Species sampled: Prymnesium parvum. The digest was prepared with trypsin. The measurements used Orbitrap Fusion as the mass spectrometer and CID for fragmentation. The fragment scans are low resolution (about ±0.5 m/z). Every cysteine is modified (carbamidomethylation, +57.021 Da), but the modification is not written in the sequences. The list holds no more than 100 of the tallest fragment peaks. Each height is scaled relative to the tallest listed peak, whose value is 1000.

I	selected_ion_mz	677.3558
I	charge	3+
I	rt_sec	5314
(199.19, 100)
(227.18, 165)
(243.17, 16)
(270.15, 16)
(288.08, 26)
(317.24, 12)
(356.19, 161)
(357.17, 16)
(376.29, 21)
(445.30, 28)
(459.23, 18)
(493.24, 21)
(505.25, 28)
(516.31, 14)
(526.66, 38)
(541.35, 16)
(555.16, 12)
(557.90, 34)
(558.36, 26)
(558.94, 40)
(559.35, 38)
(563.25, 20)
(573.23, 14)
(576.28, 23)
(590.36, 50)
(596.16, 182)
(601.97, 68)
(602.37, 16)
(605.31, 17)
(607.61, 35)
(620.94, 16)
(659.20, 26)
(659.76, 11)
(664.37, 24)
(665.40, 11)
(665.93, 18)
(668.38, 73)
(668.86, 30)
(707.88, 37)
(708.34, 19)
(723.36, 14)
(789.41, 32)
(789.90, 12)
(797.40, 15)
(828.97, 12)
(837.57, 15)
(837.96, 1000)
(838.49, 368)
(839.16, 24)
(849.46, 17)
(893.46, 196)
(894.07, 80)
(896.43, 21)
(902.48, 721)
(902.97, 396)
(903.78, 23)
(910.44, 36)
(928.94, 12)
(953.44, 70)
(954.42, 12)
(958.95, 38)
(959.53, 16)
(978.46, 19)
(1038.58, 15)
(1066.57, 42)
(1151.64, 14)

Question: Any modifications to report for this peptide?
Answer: No, none.

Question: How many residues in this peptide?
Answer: Residues: 18.

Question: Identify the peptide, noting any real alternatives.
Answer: IIEPYSNVETAHIATLMK
Estimated confidence: 99%

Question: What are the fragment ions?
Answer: 199.19: a2 | 227.18: b2 | 356.19: b3 | 357.17: b3+i | 493.24: y9^2 | 557.90: y10^2 | 563.25: y5 | 596.16: y16-H2O^3 | 607.61: y11^2 | 664.37: y12^2 | 668.86: b12-H2O^2 | 707.88: y13^2 | 837.96: y15^2 | 893.46: y16-H2O^2 | 902.48: y16^2 | 958.95: y17^2

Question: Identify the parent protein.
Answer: PCI domain-containing protein (AB1Y20_010782, A0AB34IPH6), residues 334 to 351.

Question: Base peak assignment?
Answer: The peak at m/z 837.96 is the ion y15^2, which here means the last 15 residues (PYSNVETAHIATLMK), charge 2+.

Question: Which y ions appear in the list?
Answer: y5, y9, y10, y11, y12, y13, y15, y16 and y17.

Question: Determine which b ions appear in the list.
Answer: b2 and b3.